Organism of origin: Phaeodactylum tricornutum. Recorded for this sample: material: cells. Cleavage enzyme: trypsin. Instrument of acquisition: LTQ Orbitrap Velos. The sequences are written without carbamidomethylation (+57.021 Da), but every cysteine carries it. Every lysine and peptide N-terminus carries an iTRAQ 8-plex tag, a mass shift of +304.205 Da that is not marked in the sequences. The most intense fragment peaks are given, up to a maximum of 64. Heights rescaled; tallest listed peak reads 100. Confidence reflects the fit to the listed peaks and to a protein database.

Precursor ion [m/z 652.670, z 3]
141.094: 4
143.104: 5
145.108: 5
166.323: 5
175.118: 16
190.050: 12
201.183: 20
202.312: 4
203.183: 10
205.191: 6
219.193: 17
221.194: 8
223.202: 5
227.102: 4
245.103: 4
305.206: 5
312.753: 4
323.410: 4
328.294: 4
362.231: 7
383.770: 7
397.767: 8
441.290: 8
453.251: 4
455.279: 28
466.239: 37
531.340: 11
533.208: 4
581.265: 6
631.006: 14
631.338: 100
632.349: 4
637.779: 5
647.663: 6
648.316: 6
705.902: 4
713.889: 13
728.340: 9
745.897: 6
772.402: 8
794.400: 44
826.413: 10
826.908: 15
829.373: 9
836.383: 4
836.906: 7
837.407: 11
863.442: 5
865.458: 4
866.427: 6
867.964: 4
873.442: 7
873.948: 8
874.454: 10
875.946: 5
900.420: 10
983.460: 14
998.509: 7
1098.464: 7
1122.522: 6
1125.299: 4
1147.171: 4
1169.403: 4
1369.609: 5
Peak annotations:
* 175.118 = y1 +R
* 466.239 = y3 +QY
* 581.265 = y4 +D
* 728.340 = y5 +F
* 829.373 = y6 +T
* 900.420 = y7 +A
* 362.231 = b1 +G
* 397.767 = b2 2+ +K
* 455.279 = b3 2+ +D
* 745.897 = b8 2+
* 631.338 = precursor-CH4SO 3+
ID: GKDM[Oxidation]ATFDQYR
Confidence: almost certain
Elemental formula: C71[13C]14H134N22[15N]2O26S; Cleavages seen: 9 of 10; Protein match: Protein fucoxanthin chlorophyll a/c protein (PTTT1_LOCUS43426, A0A8J9X5X0); Residues: 54-64; Organism: Phaeodactylum tricornutum; Stretches of unproven order: Q9-Y10